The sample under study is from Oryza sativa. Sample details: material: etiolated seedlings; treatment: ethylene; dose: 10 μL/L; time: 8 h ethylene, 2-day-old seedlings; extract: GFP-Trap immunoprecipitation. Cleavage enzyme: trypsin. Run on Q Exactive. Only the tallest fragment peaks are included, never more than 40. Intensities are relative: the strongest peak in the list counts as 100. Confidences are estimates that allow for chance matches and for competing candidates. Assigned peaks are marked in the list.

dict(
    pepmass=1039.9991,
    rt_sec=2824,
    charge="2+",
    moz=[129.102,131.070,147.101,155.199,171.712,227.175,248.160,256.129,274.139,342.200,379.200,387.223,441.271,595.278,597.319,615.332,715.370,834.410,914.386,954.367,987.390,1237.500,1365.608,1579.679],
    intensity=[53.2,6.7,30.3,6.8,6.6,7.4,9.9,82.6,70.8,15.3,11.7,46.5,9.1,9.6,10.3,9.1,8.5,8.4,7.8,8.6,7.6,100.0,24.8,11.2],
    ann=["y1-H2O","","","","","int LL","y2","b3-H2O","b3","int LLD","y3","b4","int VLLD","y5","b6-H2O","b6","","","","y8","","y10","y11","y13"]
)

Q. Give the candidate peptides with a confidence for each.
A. SSVLLDVKPWDDETDMTK
Chance of being right: 0.99

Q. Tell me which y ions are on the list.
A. y2, y3, y5, y8, y10, y11 and y13.

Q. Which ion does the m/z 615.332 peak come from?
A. At m/z 615.332: b6, corresponding to the first 6 residues (SSVLLD), charge 1+.